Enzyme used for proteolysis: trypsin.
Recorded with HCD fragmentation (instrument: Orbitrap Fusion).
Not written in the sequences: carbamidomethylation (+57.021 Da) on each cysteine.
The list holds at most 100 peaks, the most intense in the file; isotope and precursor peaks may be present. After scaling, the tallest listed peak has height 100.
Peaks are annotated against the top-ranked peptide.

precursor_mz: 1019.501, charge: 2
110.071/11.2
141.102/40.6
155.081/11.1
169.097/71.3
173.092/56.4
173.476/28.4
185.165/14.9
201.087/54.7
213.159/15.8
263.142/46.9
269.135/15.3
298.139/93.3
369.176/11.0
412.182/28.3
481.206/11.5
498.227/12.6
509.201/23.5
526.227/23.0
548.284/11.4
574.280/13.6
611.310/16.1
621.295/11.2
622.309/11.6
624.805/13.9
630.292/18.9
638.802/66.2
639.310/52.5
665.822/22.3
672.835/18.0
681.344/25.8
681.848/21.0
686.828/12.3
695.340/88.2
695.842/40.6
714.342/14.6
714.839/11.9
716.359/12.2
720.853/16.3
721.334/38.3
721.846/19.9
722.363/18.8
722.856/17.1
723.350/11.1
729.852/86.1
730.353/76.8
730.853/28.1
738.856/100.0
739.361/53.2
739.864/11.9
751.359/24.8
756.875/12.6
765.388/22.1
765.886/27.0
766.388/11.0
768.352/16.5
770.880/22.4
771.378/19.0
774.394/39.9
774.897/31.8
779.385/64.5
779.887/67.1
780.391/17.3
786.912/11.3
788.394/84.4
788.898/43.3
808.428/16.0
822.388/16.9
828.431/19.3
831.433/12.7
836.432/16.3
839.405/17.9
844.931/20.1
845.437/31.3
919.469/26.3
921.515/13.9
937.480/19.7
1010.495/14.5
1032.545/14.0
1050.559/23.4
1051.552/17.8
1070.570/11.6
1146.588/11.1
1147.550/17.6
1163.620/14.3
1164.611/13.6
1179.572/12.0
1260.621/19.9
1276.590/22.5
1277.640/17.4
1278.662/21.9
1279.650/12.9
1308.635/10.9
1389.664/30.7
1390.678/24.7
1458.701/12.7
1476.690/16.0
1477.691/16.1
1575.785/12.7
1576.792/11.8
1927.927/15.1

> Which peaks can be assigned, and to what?
263.142 (y2 +IM), 828.431 (y7), 1070.570 (y8 +K[+114.0429]), 770.880 (y12(2+)), 919.469 (y15(2+) +PAE), 201.087 (b2 +AE), 298.139 (b3 +P), 369.176 (b4 +A), 498.227 (b5 +E), 839.405 (b8 +NNL), 1476.690 (b12), 738.856 (b12(2+)), 173.092 (a2), 1010.495 (parent-18(2+)), 412.182 (internal PAEN), 526.227 (internal PAENN), 639.310 (internal PAENNL), 110.071 (immonium H), 739.361 (b12(2+) 13C), 739.864 (b12(2+) 13C2), 771.378 (y12(2+) 13C), 1477.691 (b12 13C)

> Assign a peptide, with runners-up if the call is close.
AEPAENNLEK[+114.0429]HELSVIM
Est. probability: 0.99

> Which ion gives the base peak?
m/z 738.856, ion b12(2+), the first 12 residues (AEPAENNLEKHE), charge 2+.

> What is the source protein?
Aquaporin-9 (Aqp9, Q9JJJ3), residues 279 to 295.

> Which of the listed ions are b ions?
b2, b3, b4, b5, b8 and b12.